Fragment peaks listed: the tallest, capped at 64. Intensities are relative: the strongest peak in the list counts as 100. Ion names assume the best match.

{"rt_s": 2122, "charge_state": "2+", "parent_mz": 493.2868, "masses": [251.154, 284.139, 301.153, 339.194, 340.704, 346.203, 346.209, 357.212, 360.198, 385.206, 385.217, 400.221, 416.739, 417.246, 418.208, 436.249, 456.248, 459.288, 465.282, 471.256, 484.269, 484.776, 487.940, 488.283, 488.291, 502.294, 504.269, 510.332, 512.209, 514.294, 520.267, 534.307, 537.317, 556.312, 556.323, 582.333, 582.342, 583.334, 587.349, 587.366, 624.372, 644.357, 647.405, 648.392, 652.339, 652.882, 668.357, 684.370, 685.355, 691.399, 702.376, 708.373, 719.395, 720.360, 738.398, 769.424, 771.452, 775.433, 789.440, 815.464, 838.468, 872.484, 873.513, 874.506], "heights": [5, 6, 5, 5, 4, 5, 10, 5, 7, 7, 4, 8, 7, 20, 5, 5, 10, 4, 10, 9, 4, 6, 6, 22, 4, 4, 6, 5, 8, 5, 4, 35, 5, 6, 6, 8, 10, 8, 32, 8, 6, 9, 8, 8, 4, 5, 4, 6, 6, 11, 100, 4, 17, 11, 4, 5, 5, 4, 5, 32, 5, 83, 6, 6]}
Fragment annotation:
y3-NH3	301.153
internal GIDV	385.206
y4-NH3	400.221
y4	417.246
y5-NH3	471.256
precursor-NH3²⁺	484.776
y5	488.283
y6	587.349
y7-H2O	684.370
y7-NH3	685.355
y7	702.376
y8	815.464
y9	872.484
Top candidate: IGIDVAVNGK (near certain)
Formula: C43H76N12O14
Mass error: -1.4 ppm
Bonds covered: 6 of 9
Protein: Solute-binding protein family 5 domain-containing protein (NEF87_002286, A0ABY6HR69)

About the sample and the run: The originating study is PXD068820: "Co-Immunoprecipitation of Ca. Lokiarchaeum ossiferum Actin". Sample organism: Candidatus Lokiarchaeum ossiferum. Digestion of the proteins employed trypsin. Recorded on timsTOF HT.